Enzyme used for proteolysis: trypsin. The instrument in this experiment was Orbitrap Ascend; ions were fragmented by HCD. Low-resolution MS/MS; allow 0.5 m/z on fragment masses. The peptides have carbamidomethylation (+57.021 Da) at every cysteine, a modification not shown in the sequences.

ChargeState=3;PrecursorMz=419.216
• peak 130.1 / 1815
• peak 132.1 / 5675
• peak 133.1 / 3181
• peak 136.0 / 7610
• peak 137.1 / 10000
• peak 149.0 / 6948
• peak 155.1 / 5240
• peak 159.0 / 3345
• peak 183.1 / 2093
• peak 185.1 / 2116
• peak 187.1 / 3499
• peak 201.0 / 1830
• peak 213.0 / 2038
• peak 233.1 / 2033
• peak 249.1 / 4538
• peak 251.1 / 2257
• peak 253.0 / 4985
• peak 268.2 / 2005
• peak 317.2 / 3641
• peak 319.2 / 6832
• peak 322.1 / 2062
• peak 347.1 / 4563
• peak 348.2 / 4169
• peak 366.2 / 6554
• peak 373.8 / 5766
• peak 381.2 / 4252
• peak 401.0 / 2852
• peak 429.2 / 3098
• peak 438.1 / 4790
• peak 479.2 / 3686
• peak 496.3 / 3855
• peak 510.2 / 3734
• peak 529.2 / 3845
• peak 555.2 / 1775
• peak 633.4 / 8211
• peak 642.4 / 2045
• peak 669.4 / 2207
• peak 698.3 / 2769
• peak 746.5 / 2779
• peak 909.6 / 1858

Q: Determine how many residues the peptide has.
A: 9 residues.

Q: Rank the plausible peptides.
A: CWYIHDLLK(+8) (0.99)

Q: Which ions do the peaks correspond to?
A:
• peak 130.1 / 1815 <?>
• peak 132.1 / 5675 <?>
• peak 133.1 / 3181 <?>
• peak 136.0 / 7610 <Imm-Y>
• peak 137.1 / 10000 <y1-H2O>
• peak 149.0 / 6948 <?>
• peak 155.1 / 5240 <y1>
• peak 159.0 / 3345 <Imm-W>
• peak 183.1 / 2093 <?>
• peak 185.1 / 2116 <?>
• peak 187.1 / 3499 <?>
• peak 201.0 / 1830 <?>
• peak 213.0 / 2038 <?>
• peak 233.1 / 2033 <?>
• peak 249.1 / 4538 <y4++>
• peak 251.1 / 2257 <y2-NH3>
• peak 253.0 / 4985 <?>
• peak 268.2 / 2005 <y2>
• peak 317.2 / 3641 <y5++>
• peak 319.2 / 6832 <a2>
• peak 322.1 / 2062 <?>
• peak 347.1 / 4563 <b2>
• peak 348.2 / 4169 <?>
• peak 366.2 / 6554 <y8+++>
• peak 373.8 / 5766 <y6++>
• peak 381.2 / 4252 <?>
• peak 401.0 / 2852 <?>
• peak 429.2 / 3098 <?>
• peak 438.1 / 4790 <b6++>
• peak 479.2 / 3686 <?>
• peak 496.3 / 3855 <y4>
• peak 510.2 / 3734 <b3>
• peak 529.2 / 3845 <?>
• peak 555.2 / 1775 <?>
• peak 633.4 / 8211 <y5>
• peak 642.4 / 2045 <?>
• peak 669.4 / 2207 <?>
• peak 698.3 / 2769 <?>
• peak 746.5 / 2779 <y6>
• peak 909.6 / 1858 <y7>

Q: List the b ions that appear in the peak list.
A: b2, b3 and b6.

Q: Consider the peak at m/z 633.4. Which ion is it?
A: The m/z 633.4 peak is y5, meaning the last 5 residues (HDLLK), charge 1+.